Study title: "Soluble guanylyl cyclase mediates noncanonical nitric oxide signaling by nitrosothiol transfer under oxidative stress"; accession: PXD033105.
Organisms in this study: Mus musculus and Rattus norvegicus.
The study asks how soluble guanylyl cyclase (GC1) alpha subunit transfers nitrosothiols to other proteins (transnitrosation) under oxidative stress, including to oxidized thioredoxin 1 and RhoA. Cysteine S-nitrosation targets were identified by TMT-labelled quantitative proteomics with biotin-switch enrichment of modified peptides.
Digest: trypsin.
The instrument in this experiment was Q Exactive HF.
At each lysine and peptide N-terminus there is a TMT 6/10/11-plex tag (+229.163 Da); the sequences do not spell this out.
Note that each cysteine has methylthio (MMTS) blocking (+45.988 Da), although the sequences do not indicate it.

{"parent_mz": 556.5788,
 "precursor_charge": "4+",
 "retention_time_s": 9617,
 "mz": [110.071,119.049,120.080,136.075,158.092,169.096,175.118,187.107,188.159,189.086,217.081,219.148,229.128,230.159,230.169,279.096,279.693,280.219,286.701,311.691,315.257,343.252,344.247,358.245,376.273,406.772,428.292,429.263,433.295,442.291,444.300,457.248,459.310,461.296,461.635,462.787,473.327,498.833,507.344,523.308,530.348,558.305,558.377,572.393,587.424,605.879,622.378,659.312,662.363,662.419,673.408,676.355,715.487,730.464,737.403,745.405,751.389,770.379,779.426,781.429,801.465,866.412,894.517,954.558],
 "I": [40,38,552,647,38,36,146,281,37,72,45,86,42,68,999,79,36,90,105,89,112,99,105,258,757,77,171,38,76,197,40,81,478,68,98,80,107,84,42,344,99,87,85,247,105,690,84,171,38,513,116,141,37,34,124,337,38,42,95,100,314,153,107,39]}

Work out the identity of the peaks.
y1 +K 376.273
y2 +M[Oxidation] 523.308
y3 +V 622.378
y3²⁺ 311.691
y4 +D 737.403
b1 +K 587.424
b2 +Q 715.487
b2²⁺ 358.245
b3²⁺ +P 406.772
b4²⁺ +A 442.291
b5²⁺ +L 498.833
b7²⁺ +DV 605.879
b8²⁺ +L 662.419
b10²⁺ +YD 801.465
y2-CH4SO 459.310
y3-CH4SO 558.377
y3-CH4SO²⁺ 279.693
y4-CH4SO 673.408
internal PA 169.096
internal YD 279.096
imm Y 136.075
cleaved tag 230.169

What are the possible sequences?
KQPALDVLYDVM[Oxidation]K (0.99)

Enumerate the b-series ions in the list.
b1, b2, b3, b4, b5, b7, b8 and b10.

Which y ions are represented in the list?
y1, y2, y3 and y4.

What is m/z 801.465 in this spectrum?
The identity of the m/z 801.465 peak is b10²⁺: the first 10 residues (KQPALDVLYD), charge 2+.